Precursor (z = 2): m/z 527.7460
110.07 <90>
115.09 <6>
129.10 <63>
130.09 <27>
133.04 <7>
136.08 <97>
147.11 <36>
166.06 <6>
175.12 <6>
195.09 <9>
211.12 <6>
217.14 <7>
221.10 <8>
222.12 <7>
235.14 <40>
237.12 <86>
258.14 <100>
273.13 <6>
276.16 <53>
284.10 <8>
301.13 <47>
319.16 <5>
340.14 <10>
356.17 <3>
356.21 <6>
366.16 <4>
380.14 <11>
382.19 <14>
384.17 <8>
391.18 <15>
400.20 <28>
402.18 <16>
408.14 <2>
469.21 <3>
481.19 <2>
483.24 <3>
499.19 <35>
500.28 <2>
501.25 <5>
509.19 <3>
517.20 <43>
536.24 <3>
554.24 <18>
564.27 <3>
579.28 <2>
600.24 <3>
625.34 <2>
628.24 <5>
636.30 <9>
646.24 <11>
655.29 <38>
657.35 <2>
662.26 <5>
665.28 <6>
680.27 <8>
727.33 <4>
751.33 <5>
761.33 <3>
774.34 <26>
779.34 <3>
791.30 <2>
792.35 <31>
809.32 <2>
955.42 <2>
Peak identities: 147.11 [y1], 276.16 [y2], 391.18 [y3], 554.24 [y4], 655.29 [y5], 792.35 [y6], 955.42 [y7], 400.20 [b3], 501.25 [b4], 779.34 [b6], 129.10 [y1-H2O], 130.09 [y1-NH3], 258.14 [y2-H2O], 536.24 [y4-H2O], 774.34 [y6-H2O], 469.21 [y7-H2O^2], 382.19 [b3-H2O], 483.24 [b4-H2O], 761.33 [b6-H2O], 235.14 [a2], 273.13 [int(YH-CO)], 301.13 [int(YH)], 380.14 [int(TYD)], 384.17 [int(YHT-H2O)], 402.18 [int(YHT)], 408.14 [int(YDE)], 509.19 [int(TYDE)], 517.20 [int(HTYD)], 110.07 [imm(H)], 136.08 [imm(Y)]
Potential peptides:
* VYHTYDEK (confident)
Mods: none; Monoisotopic mass: 1053.4767 Da; Error: +0.7 ppm; Matched intensity: 74%; Cleavages seen: 7 of 7; Protein: Lactase/phlorizin hydrolase (Lct, F8VPT3); Protein positions: 1107-1114; Precursor neutral mass: 1053.477 Da; Order not shown by the fragments: none

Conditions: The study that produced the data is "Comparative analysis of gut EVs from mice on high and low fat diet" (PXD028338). Organism: Mus musculus. Conditions of this sample: material: small intestine-derived extracellular vesicles; treatment: high-fat diet; extract: ultracentrifugation and sucrose cushion EV pellet. The peptides result from digestion with trypsin. Mass spectrometer: Q Exactive HF.